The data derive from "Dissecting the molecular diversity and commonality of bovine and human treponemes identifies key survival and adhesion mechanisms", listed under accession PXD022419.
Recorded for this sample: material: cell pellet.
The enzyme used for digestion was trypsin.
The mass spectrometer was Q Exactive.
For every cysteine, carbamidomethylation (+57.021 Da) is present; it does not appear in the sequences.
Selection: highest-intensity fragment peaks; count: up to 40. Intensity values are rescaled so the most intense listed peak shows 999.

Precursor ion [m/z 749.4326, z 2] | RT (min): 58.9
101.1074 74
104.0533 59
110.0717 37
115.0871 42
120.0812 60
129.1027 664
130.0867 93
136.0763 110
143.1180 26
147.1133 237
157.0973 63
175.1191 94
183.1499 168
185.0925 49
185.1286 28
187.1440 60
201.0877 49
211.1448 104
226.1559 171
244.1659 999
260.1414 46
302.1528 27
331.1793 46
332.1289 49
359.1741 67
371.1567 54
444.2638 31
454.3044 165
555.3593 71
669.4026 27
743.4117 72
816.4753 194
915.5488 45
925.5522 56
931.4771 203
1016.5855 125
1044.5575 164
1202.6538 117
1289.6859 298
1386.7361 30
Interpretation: KMAEIGIMGIPIPK
Confidence: 0.99
Modified residues: none; Chemical formula: C68H120N16O17S2; Precursor mass error: +3.2 ppm; Bond coverage: 8 of 13; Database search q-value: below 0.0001; Residues the ladder does not order: K1-M2, E4-I5, G6-I7, M8-G9, P11-I12
Fragment matches:
101.1074 74 a1
104.0533 59 immonium M
110.0717 37 unknown
115.0871 42 unknown
120.0812 60 unknown
129.1027 664 y1-H2O
130.0867 93 y1-NH3
136.0763 110 unknown
143.1180 26 unknown
147.1133 237 y1
157.0973 63 unknown
175.1191 94 unknown
183.1499 168 unknown
185.0925 49 unknown
185.1286 28 unknown
187.1440 60 unknown
201.0877 49 internal AE
211.1448 104 unknown
226.1559 171 y2-H2O
244.1659 999 y2
260.1414 46 b2
302.1528 27 internal GIM
331.1793 46 b3
332.1289 49 internal MAE
359.1741 67 internal GIMG
371.1567 54 unknown
444.2638 31 unknown
454.3044 165 y4
555.3593 71 unknown
669.4026 27 unknown
743.4117 72 b7
816.4753 194 unknown
915.5488 45 unknown
925.5522 56 y9
931.4771 203 b9
1016.5855 125 unknown
1044.5575 164 b10
1202.6538 117 unknown
1289.6859 298 unknown
1386.7361 30 unknown
Likely co-fragmented peptide: IPSGETVFNPLAVR, charge 2, m/z 750.42; its peaks: 175.1191 = y1 | 211.1448 = b2 | 555.3593 = y5 | 669.4026 = y6 | 816.4753 = y7 | 1016.5855 = y9 | 1202.6538 = y11 | 1289.6859 = y12 | 1386.7361 = y13